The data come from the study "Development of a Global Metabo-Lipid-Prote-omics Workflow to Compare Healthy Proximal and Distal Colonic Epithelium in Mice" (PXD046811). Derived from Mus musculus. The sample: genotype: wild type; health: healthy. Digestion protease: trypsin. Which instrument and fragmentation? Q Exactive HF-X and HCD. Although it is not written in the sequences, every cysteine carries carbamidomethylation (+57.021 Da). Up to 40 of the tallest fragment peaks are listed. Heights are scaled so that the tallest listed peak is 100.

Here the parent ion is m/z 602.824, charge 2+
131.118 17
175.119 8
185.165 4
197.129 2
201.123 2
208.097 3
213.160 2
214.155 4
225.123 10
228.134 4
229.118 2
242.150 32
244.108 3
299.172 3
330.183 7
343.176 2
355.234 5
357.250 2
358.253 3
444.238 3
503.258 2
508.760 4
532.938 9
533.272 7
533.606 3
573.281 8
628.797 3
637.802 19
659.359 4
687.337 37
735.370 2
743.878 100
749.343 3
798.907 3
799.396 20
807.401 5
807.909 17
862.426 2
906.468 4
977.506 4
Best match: GAVAVNEEFLR
Confidence: fairly confident
Alternatives: -
Calculated mass: 1203.6248 Da
Backbone bonds with an ion: 4 of 10
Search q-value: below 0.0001
Observed mass: 1203.633 Da
Stretches of unproven order: G1-V3, N6-L10
Fragment matches: 175.119 y1 +R, 807.401 y6, 906.468 y7 +V, 977.506 y8 +A, 228.134 b3 +GAV, 299.172 b4 +A